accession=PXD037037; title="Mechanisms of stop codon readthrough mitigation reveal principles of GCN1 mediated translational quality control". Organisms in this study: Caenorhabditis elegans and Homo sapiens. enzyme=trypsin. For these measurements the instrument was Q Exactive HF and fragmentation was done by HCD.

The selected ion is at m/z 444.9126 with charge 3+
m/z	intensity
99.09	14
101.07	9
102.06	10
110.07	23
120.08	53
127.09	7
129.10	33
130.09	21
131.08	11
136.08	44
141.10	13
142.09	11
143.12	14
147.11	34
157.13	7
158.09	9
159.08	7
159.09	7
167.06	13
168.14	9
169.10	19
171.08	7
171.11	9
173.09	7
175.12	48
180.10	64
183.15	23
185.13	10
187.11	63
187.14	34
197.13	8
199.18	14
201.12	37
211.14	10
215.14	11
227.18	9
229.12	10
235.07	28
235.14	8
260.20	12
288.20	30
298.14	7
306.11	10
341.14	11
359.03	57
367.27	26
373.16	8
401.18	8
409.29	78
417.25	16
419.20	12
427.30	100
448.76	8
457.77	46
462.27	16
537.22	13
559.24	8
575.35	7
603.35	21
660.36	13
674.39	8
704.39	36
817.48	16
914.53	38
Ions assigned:
175.12 → y1 +R
288.20 → y2 +L
603.35 → y5 +VES
704.39 → y6 +T
817.48 → y7 +I
201.12 → b2 +SL
158.09 → y1-NH3
102.06 → imm E
159.09 → imm W
First choice: SLWEITVESLR (0.90)
Modifications: none
Calculated monoisotopic mass: 1331.7085 Da
Mass error: +5.6 ppm
Cleavages seen: 6 of 10
Neutral mass: 1331.716 Da
Residues whose order the peaks leave open: S1-L2, W3-E4, V7-S9